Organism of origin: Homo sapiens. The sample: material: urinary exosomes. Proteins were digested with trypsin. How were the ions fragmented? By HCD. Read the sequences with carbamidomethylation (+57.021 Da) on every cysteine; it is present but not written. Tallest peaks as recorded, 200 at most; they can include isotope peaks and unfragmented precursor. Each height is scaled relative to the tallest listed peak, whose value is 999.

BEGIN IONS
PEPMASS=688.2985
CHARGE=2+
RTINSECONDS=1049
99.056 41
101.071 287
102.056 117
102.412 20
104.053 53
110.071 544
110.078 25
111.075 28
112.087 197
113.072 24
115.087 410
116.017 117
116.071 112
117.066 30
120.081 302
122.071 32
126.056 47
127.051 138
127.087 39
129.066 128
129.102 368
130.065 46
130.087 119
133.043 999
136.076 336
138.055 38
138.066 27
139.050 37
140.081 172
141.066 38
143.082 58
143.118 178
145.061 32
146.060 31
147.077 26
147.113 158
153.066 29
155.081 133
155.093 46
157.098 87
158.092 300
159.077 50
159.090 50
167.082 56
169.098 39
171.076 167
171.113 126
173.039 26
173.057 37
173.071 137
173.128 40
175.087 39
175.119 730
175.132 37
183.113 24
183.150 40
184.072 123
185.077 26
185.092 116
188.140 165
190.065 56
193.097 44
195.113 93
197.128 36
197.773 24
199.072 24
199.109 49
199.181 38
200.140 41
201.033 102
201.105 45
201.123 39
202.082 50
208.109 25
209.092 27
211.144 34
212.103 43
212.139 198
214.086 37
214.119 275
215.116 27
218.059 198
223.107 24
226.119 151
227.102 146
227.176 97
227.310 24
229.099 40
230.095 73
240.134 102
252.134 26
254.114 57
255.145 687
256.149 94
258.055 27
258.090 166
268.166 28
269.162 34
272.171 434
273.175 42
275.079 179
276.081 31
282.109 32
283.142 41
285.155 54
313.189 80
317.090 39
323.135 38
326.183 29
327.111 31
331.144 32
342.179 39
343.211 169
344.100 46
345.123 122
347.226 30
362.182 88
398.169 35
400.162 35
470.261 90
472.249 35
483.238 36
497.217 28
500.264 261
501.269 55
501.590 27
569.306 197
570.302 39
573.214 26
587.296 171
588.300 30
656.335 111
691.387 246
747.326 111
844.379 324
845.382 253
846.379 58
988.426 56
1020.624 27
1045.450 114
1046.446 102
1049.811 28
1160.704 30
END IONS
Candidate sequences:
* LGCGGSPCSPMPR: near certain
Elemental formula: C54H90N18O18S3; Calculated mass: 1374.5843 Da; Matched intensity: 39%; Bond coverage: 9 of 12; Protein's organism: Homo sapiens; Neutral mass: 1374.582 Da; Order not fixed by the main ion series: L1-G2, G5-S6, P10-M11
Peak assignments: 175.119 is y1 +R, 272.171 is y2 +P, 500.264 is y4 +PM, 587.296 is y5 +S, 747.326 is y6 +C, 844.379 is y7 +P, 988.426 is y9 +GS, 1045.450 is y10 +G, 171.113 is b2 +LG, 331.144 is b3 +C, 158.092 is y1-NH3, 255.145 is y2-NH3, 483.238 is y4-NH3, 143.118 is a2, 184.072 is internal-GGS-H2O, 202.082 is internal-GGS, 275.079 is internal-GCG, 327.111 is internal-SPC-H2O, 345.123 is internal-SPC, 573.214 is internal-PCSPM, 104.053 is M immonium, 112.087 is R-NH3 immonium, 133.043 is C(cam) immonium, 185.077 is internal-GGS-H2O isotope, 256.149 is y2-NH3 isotope, 273.175 is y2 isotope, 276.081 is internal-GCG isotope, 501.269 is y4 isotope, 588.300 is y5 isotope, 845.382 is y7 isotope, 846.379 is y7 2nd isotope, 1046.446 is y10 isotope